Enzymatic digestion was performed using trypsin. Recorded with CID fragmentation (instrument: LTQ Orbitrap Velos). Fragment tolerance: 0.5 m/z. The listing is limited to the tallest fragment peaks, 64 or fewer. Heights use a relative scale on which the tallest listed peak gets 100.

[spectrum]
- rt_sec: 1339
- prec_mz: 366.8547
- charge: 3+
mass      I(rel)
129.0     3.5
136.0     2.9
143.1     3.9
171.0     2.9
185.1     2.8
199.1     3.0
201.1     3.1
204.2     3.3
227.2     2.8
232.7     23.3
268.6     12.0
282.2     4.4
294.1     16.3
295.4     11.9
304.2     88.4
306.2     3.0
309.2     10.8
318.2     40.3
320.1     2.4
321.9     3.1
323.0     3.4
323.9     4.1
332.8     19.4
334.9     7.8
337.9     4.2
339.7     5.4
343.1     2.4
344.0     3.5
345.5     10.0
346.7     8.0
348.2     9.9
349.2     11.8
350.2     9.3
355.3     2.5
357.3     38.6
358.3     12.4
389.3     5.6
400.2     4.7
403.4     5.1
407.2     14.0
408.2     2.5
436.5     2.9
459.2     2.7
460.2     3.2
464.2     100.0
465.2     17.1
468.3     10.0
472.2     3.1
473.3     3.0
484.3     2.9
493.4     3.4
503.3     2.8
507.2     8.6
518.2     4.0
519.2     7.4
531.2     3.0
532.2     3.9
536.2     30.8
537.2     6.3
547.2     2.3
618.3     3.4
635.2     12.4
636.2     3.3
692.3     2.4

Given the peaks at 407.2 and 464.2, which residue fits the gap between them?
Measured gap 57.0 versus residue mass 57.0: a match to glycine (G).

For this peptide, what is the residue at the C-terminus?
Lysine [K].

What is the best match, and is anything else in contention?
  YKEDVGIM[Oxidation]K 0.99

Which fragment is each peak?
- y1-H2O, 129.0
- y4++, 232.7
- b4++, 268.6
- y5++, 282.2
- y2, 294.1
- b5-H2O++, 309.2
- b5++, 318.2
- y6++, 339.7
- y3, 407.2
- y3 isotope, 408.2
- y4, 464.2
- y4 isotope, 465.2
- y8++, 468.3
- b4-H2O, 518.2
- b4, 536.2
- b4 isotope, 537.2
- b5, 635.2
- b5 isotope, 636.2
- b6, 692.3

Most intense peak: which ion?
The peak at m/z 464.2 belongs to y4, i.e. the last 4 residues (GIMK), charge 1+.

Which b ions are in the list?
b4, b5 and b6.

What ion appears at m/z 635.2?
At m/z 635.2: b5, corresponding to the first 5 residues (YKEDV), charge 1+.